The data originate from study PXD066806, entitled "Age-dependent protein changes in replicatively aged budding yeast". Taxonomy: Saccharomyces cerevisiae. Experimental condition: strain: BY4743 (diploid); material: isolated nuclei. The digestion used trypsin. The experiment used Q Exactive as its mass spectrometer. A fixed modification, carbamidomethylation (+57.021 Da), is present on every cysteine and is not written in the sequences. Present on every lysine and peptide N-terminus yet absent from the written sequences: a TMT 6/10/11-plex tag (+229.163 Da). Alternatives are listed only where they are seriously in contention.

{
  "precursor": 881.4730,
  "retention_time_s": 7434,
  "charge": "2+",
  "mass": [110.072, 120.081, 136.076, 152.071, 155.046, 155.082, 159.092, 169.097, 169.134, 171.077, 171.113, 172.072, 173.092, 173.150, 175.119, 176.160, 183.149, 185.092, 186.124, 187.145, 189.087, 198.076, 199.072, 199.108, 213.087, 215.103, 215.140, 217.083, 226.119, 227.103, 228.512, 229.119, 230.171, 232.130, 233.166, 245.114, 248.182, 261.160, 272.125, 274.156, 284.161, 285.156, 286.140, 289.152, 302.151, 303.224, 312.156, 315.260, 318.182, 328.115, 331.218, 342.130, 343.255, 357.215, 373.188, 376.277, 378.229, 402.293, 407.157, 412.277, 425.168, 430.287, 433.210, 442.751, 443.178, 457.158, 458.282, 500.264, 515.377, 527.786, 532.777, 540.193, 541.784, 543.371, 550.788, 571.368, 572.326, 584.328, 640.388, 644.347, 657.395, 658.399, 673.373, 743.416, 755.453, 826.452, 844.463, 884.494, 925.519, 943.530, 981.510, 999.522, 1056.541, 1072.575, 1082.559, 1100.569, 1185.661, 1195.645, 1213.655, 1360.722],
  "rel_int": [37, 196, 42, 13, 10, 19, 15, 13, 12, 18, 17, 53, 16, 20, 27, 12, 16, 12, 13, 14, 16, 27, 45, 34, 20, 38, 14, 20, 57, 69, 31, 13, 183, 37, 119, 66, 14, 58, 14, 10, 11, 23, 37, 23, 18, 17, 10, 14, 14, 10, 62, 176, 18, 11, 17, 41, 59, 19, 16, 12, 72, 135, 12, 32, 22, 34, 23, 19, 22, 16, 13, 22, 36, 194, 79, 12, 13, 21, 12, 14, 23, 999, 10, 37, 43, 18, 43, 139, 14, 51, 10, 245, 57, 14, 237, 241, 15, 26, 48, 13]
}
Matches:
1. TVIDPEDTIFIGNV 0.99
Molecular formula: C77[13C]4H129N16[15N]O26
Monoisotopic mass: 1760.9399 Da
Intensity explained: 73%
Observed mass: 1760.931 Da
Residues whose order the peaks leave open: N13-V14
Fragment matches: 120.081 is immonium F | 171.113 is int(IG) | 172.072 is int(GN) | 185.092 is int(DP-CO) | 187.145 is int(TI-CO) | 189.087 is int(DT-CO) | 199.072 is int(DT-H2O) | 199.108 is int(PE-CO) | 213.087 is int(DP) | 215.103 is y2-NH3 | 215.140 is int(TI) | 217.083 is int(DT) | 227.103 is int(PE) | 229.119 is int(ID) | 230.171 is whole tag | 232.130 is y2 | 233.166 is int(IF-CO) | 261.160 is int(IF) | 272.125 is y3-NH3 | 285.156 is int(IGN) | 289.152 is y3 | 303.224 is a1 | 318.182 is int(FIG) | 331.218 is b1 | 342.130 is int(DPE) | 402.293 is a2 | 412.277 is b2-H2O | 430.287 is b2 | 443.178 is int(PEDT) | 457.158 is int(DPED) | 515.377 is a3 | 543.371 is b3 | 640.388 is b4-H2O | 658.399 is b4 | 755.453 is b5 | 884.494 is b6 | 981.510 is b7-H2O | 999.522 is b7 | 1072.575 is a8 | 1082.559 is b8-H2O | 1100.569 is b8 | 1185.661 is a9 | 1195.645 is b9-H2O | 1213.655 is b9 | 1360.722 is b10